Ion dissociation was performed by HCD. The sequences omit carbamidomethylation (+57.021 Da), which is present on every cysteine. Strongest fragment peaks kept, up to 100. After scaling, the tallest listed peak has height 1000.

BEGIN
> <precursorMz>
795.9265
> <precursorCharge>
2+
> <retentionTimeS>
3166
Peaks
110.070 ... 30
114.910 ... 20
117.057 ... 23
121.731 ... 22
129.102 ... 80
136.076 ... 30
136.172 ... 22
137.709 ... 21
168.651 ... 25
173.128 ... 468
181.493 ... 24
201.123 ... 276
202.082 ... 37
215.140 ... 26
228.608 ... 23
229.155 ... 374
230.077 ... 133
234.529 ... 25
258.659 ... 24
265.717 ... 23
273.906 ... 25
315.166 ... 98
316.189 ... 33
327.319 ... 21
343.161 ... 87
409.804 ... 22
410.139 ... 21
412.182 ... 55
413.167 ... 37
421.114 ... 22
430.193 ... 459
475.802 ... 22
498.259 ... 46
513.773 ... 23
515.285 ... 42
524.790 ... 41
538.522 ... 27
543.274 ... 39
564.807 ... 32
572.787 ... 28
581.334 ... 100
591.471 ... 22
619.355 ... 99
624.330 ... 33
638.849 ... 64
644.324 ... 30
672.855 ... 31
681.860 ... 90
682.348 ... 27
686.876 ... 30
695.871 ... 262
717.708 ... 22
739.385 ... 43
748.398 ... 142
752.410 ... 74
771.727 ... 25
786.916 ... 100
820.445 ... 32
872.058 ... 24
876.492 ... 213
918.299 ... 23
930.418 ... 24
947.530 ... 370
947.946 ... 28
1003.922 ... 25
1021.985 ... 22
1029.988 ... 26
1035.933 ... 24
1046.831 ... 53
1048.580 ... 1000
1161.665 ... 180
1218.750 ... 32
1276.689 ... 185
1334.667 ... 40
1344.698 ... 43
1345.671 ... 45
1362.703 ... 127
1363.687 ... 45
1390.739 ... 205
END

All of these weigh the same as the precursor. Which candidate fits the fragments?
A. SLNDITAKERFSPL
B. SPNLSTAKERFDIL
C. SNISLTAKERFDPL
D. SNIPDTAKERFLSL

A, which is SLNDITAKERFSPL.

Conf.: almost certain, 99%
Ions assigned:
- 229.155: y2
- 316.189: y3
- 619.355: y5
- 748.398: y6
- 876.492: y7
- 947.530: y8
- 1048.580: y9
- 524.790: y9(2+)
- 1161.665: y10
- 581.334: y10(2+)
- 1276.689: y11
- 638.849: y11(2+)
- 1390.739: y12
- 695.871: y12(2+)
- 752.410: y13(2+)
- 201.123: b2
- 315.166: b3
- 430.193: b4
- 543.274: b5
- 644.324: b6
- 564.807: b10(2+)
- 1362.703: b12
- 681.860: b12(2+)
- 412.182: b4-18
- 413.167: b4-17
- 1344.698: b12-18
- 1345.671: b12-17
- 672.855: b12-18(2+)
- 173.128: a2
- 515.285: a5
- 786.916: p-18(2+)
- 202.082: ND-28 internal
- 215.140: IT internal
- 230.077: ND internal
- 343.161: LND internal